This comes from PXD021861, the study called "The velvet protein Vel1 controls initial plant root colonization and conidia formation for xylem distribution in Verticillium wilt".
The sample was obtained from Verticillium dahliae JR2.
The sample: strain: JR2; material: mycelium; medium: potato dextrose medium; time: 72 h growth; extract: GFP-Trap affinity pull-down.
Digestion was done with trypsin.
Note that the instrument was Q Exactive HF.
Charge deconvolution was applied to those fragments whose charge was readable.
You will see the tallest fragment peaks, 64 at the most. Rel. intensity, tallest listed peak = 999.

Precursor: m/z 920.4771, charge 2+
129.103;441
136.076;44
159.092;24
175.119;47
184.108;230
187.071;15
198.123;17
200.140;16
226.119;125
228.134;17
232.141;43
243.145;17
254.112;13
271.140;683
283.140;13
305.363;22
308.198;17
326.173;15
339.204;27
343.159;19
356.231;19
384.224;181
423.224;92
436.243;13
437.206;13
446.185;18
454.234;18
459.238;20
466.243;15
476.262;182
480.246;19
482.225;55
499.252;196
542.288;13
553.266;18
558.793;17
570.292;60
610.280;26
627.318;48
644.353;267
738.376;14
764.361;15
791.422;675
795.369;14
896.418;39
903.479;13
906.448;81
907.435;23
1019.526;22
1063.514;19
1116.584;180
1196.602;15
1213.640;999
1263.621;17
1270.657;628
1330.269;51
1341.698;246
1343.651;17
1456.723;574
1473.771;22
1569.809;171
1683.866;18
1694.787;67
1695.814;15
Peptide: (+57.02)-VNIDAGPPLDFPAPFGR, probability 0.45; alternatively none of these, probability 0.55
Measured neutral mass: 1838.940 Da
Fragment annotation: 129.103 a1 | 175.119 y1 | 187.071 internal DA | 200.140 internal NI-CO | 226.119 internal AGP | 228.134 internal NI | 232.141 y2 | 243.145 a2 | 254.112 b2-NH3 | 271.140 b2 | 308.198 internal PPL | 326.173 internal PLD | 343.159 internal NID | 356.231 a3 | 384.224 b3 | 423.224 internal PPLD | 459.238 y4-NH3 | 476.262 y4 | 482.225 b4-NH3 | 499.252 b4 | 553.266 b5-NH3 | 558.793 y10^2 | 570.292 b5 | 610.280 b6-NH3 | 644.353 y6 | 791.422 y7 | 906.448 y8 | 1019.526 y9 | 1116.584 y10 | 1196.602 b11 | 1213.640 y11 | 1270.657 y12 | 1341.698 y13 | 1456.723 y14 | 1569.809 y15 | 1683.866 y16